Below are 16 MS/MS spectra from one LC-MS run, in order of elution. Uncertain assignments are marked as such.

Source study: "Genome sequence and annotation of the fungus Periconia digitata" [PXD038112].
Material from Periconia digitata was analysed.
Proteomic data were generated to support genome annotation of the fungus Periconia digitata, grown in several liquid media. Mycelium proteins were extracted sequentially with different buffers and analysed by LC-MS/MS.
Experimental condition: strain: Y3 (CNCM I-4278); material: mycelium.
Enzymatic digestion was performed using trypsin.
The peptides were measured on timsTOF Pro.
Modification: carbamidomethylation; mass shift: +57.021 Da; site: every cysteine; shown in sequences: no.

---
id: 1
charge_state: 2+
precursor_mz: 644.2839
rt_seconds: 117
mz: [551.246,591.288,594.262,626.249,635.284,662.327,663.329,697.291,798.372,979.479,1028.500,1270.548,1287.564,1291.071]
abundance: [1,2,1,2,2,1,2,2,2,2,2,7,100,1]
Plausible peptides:
- TSDANHATMPSR (prob. 0.60)
Peak labels: {"591.288": "y5", "662.327": "y6 +A", "626.249": "b6", "697.291": "b7 +A", "635.284": "prec-H2O^2"}

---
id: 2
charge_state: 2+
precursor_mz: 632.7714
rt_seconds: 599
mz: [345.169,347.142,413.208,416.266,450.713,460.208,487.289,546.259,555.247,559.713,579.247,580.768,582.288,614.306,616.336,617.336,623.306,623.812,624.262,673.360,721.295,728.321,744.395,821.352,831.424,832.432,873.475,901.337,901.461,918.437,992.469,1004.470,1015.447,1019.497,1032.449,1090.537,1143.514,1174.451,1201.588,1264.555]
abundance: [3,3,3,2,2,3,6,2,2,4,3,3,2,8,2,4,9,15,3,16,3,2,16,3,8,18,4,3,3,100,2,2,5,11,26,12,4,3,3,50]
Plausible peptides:
- TMNPNYMEHK (prob. 0.90)
Peak labels: {"413.208": "y3 +EHK", "821.352": "y6 +NYM", "1032.449": "y8 +NP", "347.142": "b3 +TMN", "721.295": "b6 +PNY", "559.713": "b9^2 +MEH", "450.713": "y7-H2O^2", "1015.447": "y8-NH3", "624.262": "prec-NH3^2"}
Probably mixed in: TAATSSAGEAAAVR/2 at m/z 631.81, with y6 616.336, y7 673.360, y8 744.395, y9 831.424, y11 1019.497, y12 1090.537

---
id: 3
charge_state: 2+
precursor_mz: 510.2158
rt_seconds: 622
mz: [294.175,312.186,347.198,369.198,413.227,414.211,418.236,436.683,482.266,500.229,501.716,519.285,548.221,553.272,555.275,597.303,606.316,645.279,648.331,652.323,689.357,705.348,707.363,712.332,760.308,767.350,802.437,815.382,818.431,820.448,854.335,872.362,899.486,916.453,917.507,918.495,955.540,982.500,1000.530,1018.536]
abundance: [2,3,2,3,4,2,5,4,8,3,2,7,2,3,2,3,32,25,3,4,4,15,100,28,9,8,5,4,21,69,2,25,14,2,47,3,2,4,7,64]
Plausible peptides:
- FCDDLGHR (prob. 0.90)
Peak labels: {"369.198": "y3 +GHR", "597.303": "y5 +DL", "712.332": "y6 +D", "872.362": "y7 +C", "436.683": "y7^2", "854.335": "y7-H2O"}
Probably mixed in: TPLTSTAATR/2 at m/z 509.77, with y4 418.236, y5 519.285, y6 606.316, y7 707.363, y8 820.448

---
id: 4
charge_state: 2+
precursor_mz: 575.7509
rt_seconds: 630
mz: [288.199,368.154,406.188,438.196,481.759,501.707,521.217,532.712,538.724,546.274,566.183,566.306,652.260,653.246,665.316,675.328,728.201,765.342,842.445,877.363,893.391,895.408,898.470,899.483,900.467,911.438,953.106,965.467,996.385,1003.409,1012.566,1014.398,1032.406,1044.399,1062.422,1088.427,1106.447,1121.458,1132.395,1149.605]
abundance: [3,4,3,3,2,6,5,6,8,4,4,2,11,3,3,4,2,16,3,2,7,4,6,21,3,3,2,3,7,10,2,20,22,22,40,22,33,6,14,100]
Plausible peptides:
- EQQLMDDSGK (prob. 0.90)
Peak labels: {"406.188": "y4", "521.217": "y5 +D", "652.260": "y6 +M", "765.342": "y7 +L", "893.391": "y8 +Q", "438.196": "y8-H2O^2", "368.154": "b3-H2O"}

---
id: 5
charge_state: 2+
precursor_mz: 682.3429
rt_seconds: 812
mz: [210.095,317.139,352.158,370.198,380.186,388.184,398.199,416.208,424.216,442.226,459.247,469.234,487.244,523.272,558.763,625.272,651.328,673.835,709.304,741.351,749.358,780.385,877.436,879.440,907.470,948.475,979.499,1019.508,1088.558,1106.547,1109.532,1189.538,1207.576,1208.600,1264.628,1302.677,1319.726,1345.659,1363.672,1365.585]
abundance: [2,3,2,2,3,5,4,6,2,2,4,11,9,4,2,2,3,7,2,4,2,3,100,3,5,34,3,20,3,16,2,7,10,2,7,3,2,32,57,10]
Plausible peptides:
- VGTSAAPEQTGFAK (prob. 0.99)
Peak labels: {"780.385": "y7", "877.436": "y8 +P", "948.475": "y9 +A", "1019.508": "y10 +A", "1106.547": "y11 +S", "1207.576": "y12 +T", "1264.628": "y13 +G", "416.208": "b5", "487.244": "b6 +A", "1088.558": "y11-H2O", "398.199": "b5-H2O", "469.234": "b6-H2O", "673.835": "prec-NH3^2", "1363.672": "prec"}

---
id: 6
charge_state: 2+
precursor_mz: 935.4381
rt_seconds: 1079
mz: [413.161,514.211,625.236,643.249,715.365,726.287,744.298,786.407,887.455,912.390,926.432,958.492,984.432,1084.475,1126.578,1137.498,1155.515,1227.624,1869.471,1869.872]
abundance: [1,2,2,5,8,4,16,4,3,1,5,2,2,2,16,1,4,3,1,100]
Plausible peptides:
- DPAETETPAATAPVNETR (prob. 0.90)
Peak labels: {"715.365": "y6", "786.407": "y7 +A", "887.455": "y8 +T", "958.492": "y9 +A", "1126.578": "y11 +PA", "1227.624": "y12 +T", "413.161": "b4", "514.211": "b5 +T", "643.249": "b6 +E", "744.298": "b7 +T", "912.390": "b9 +PA", "1084.475": "b11 +AT", "1155.515": "b12 +A", "625.236": "b6-H2O", "726.287": "b7-H2O", "1137.498": "b12-H2O", "926.432": "prec-H2O^2", "1869.872": "prec"}

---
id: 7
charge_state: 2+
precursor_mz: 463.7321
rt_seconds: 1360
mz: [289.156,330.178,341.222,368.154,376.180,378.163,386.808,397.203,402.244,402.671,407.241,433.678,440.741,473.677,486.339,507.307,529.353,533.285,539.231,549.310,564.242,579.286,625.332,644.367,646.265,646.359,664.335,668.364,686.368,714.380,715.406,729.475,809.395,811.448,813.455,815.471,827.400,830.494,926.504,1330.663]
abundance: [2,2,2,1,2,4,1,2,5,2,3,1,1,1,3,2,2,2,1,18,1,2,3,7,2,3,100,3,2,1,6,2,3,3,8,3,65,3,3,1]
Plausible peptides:
- VYDFINR (prob. 0.98)
Peak labels: {"289.156": "y2 +NR", "402.244": "y3 +I", "549.310": "y4 +F", "664.335": "y5 +D", "827.400": "y6 +Y", "378.163": "b3 +VYD", "809.395": "y6-H2O"}

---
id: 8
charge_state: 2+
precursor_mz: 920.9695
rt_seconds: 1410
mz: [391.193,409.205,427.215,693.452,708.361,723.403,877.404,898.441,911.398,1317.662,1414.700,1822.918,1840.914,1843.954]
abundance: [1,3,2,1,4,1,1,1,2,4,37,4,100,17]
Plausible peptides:
- EPLSPPPPAEPQVEPEK (prob. 0.60)
Peak labels: {"1317.662": "y12", "1414.700": "y13 +P", "427.215": "b4", "409.205": "b4-H2O"}

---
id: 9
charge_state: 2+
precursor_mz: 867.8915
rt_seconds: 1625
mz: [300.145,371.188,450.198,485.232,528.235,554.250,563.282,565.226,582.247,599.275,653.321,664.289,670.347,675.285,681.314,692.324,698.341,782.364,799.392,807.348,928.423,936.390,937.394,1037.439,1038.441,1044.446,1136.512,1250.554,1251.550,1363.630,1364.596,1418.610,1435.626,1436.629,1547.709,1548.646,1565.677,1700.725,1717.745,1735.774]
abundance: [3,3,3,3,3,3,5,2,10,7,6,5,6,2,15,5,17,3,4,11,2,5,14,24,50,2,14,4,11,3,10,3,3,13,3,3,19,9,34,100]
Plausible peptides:
- GLEANNVTEDELDGMK (prob. 0.99)
Peak labels: {"450.198": "y4", "563.282": "y5 +L", "692.324": "y6 +E", "807.348": "y7 +D", "936.390": "y8 +E", "1037.439": "y9 +T", "1136.512": "y10 +V", "1250.554": "y11 +N", "1364.596": "y12 +N", "1435.626": "y13 +A", "371.188": "b4", "485.232": "b5 +N", "599.275": "b6 +N", "698.341": "b7 +V", "799.392": "b8 +T", "928.423": "b9 +E", "1418.610": "y13-NH3", "582.247": "b6-NH3", "681.314": "b7-NH3", "782.364": "b8-NH3", "670.347": "a7"}

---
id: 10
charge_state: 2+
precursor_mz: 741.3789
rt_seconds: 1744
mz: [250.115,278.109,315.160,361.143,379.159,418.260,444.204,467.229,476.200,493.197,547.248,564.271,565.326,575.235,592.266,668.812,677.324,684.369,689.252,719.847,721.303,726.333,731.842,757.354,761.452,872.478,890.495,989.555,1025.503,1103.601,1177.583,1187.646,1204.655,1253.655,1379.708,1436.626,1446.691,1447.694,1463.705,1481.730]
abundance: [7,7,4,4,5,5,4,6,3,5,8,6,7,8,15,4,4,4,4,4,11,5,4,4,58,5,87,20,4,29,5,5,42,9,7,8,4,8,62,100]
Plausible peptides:
- NYTNVEPVFIASK (prob. 0.99)
Peak labels: {"418.260": "y4", "565.326": "y5 +F", "761.452": "y7 +PV", "890.495": "y8 +E", "989.555": "y9 +V", "1103.601": "y10 +N", "1204.655": "y11 +T", "684.369": "y12^2 +Y", "278.109": "b2 +NY", "379.159": "b3 +T", "493.197": "b4 +N", "592.266": "b5 +V", "721.303": "b6 +E", "1177.583": "b10", "872.478": "y8-H2O", "1187.646": "y11-NH3", "361.143": "b3-H2O", "575.235": "b5-NH3", "250.115": "a2", "564.271": "a5", "444.204": "TNVE internal"}

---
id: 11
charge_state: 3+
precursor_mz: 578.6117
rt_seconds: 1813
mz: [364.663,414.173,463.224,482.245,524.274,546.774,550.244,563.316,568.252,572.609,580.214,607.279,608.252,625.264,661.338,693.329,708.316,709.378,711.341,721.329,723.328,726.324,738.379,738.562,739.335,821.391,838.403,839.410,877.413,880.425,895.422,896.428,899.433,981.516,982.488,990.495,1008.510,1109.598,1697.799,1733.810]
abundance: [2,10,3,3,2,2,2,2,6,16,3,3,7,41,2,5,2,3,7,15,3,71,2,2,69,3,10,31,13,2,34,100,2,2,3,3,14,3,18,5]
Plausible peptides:
- EFHPDIVGLTGEYEK (prob. 0.90)
Peak labels: {"568.252": "y4", "726.324": "y6 +TG", "839.410": "y7 +L", "896.428": "y8 +G", "414.173": "b3 +EFH", "739.335": "b6 +PDI", "838.403": "b7 +V", "895.422": "b8 +G", "1008.510": "b9 +L", "550.244": "y4-H2O", "708.316": "y6-H2O", "821.391": "y7-H2O", "721.329": "b6-H2O", "877.413": "b8-H2O", "990.495": "b9-H2O", "711.341": "a6", "572.609": "prec-H2O^3", "463.224": "HPDI internal"}

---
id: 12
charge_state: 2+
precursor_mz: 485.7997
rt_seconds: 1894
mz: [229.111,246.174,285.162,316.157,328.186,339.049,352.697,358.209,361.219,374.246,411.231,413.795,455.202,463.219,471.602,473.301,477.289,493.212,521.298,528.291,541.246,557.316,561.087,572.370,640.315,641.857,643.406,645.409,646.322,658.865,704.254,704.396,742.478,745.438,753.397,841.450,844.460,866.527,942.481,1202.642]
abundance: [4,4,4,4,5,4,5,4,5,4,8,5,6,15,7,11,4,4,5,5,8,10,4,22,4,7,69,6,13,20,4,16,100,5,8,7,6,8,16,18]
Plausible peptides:
- DIVAVIGGVK (prob. 0.90)
Peak labels: {"246.174": "y2 +VK", "473.301": "y5 +IGG", "572.370": "y6 +V", "643.406": "y7 +A", "742.478": "y8 +V", "328.186": "b3 +DIV", "477.289": "prec-NH3^2"}

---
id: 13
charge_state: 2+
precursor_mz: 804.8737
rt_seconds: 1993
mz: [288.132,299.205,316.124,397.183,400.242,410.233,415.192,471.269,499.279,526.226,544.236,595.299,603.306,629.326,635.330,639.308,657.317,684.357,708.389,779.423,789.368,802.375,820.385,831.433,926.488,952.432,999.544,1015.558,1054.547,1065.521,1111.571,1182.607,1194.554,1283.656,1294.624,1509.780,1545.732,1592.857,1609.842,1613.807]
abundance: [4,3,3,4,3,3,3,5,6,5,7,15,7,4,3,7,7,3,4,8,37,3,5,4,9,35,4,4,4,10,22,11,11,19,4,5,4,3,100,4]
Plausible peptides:
- EWVELYGEDEALR (prob. 0.99)
Peak labels: {"603.306": "y5", "789.368": "y7 +GE", "952.432": "y8 +Y", "1065.521": "y9 +L", "1194.554": "y10 +E", "316.124": "b2 +EW", "415.192": "b3 +V", "544.236": "b4 +E", "657.317": "b5 +L", "820.385": "b6 +Y", "397.183": "b3-H2O", "526.226": "b4-H2O", "639.308": "b5-H2O", "802.375": "b6-H2O", "288.132": "a2", "629.326": "a5"}

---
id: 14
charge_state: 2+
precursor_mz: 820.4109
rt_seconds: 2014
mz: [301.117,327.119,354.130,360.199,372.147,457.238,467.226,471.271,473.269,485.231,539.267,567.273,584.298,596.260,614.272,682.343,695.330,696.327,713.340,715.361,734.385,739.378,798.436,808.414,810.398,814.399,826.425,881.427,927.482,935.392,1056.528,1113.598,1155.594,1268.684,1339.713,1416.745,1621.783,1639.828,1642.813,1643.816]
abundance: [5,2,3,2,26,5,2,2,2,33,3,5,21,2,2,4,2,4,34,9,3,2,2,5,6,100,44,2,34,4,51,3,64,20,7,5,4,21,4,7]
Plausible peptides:
- DGQAIVELPEDLGQR (prob. 0.99)
Peak labels: {"360.199": "y3 +GQR", "814.399": "y7", "927.482": "y8 +L", "1056.528": "y9 +E", "1155.594": "y10 +V", "1268.684": "y11 +I", "1339.713": "y12 +A", "734.385": "y13^2 +Q", "301.117": "b3 +DGQ", "372.147": "b4 +A", "485.231": "b5 +I", "584.298": "b6 +V", "713.340": "b7 +E", "826.425": "b8 +L", "467.226": "b5-H2O", "567.273": "b6-NH3", "695.330": "b7-H2O", "808.414": "b8-H2O", "457.238": "a5"}

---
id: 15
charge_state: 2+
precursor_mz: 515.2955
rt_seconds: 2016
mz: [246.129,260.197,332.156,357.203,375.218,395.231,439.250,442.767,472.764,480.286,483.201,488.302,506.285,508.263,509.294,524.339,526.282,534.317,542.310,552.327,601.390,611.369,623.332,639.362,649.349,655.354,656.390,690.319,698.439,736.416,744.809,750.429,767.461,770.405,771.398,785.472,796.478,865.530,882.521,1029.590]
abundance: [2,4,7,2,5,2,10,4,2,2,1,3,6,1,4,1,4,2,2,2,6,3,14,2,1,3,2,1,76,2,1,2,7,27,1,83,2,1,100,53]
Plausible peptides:
- FPSPLLDIK (prob. 0.99)
Peak labels: {"260.197": "y2 +IK", "375.218": "y3 +D", "488.302": "y4 +L", "601.390": "y5 +L", "698.439": "y6 +P", "785.472": "y7 +S", "882.521": "y8 +P", "332.156": "b3 +FPS", "770.405": "b7", "767.461": "y7-H2O", "506.285": "prec-H2O^2", "1029.590": "prec", "439.250": "PLLD internal", "623.332": "PSPLLD internal"}

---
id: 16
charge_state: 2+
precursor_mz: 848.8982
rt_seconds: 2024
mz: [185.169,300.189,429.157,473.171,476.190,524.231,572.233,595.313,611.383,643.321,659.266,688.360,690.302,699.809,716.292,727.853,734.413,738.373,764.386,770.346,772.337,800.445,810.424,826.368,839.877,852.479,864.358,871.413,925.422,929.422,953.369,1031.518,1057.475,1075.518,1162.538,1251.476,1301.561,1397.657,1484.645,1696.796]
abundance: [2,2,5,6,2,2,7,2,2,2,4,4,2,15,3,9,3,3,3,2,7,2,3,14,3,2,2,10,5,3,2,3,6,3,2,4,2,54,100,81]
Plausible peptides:
- LVSPEDMVGFSEMQK (prob. 0.90)
Peak labels: {"826.368": "y7", "925.422": "y8 +V", "1484.645": "y13", "300.189": "b3 +LVS", "772.337": "b7", "871.413": "b8 +V", "1075.518": "b10 +GF", "1162.538": "b11 +S", "690.302": "y12-H2O^2", "1057.475": "b10-H2O", "839.877": "prec-H2O^2", "429.157": "SPED internal", "572.233": "PEDMV internal"}